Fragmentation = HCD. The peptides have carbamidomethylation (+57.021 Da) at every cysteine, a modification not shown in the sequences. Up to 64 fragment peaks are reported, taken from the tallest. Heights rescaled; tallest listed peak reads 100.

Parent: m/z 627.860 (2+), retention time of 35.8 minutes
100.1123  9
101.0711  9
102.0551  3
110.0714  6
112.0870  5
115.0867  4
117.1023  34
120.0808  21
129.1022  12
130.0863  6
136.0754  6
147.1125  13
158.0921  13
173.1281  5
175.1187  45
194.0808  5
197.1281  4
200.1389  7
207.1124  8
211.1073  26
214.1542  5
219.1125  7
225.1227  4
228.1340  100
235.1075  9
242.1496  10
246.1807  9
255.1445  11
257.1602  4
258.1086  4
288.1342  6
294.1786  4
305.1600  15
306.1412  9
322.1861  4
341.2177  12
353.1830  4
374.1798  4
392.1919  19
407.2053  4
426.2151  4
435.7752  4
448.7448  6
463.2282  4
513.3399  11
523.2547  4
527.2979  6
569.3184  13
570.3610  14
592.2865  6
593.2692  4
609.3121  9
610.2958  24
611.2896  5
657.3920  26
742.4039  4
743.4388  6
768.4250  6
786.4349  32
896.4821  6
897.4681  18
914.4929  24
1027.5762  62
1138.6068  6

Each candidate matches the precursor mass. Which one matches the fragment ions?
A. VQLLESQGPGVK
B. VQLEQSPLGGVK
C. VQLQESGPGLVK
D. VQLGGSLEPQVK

C, that is, VQLQESGPGLVK. b and y ions that find a matching peak: 6 for A, 8 for B, 10 for C and 6 for D.

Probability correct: 0.90
Ion assignments:
101.0711 → immonium Q
102.0551 → immonium E
129.1022 → y1-H2O
130.0863 → y1-NH3
147.1125 → y1
200.1389 → a2
211.1073 → b2-NH3
214.1542 → QL-CO internal
228.1340 → b2
242.1496 → QL internal
246.1807 → y2
258.1086 → QE internal
341.2177 → b3
448.7448 → y9-H2O++
513.3399 → y5
569.3184 → y11-H2O++
570.3610 → y6
657.3920 → y7
768.4250 → y8-H2O
786.4349 → y8
896.4821 → y9-H2O
897.4681 → y9-NH3
914.4929 → y9
1027.5762 → y10
1138.6068 → y11-NH3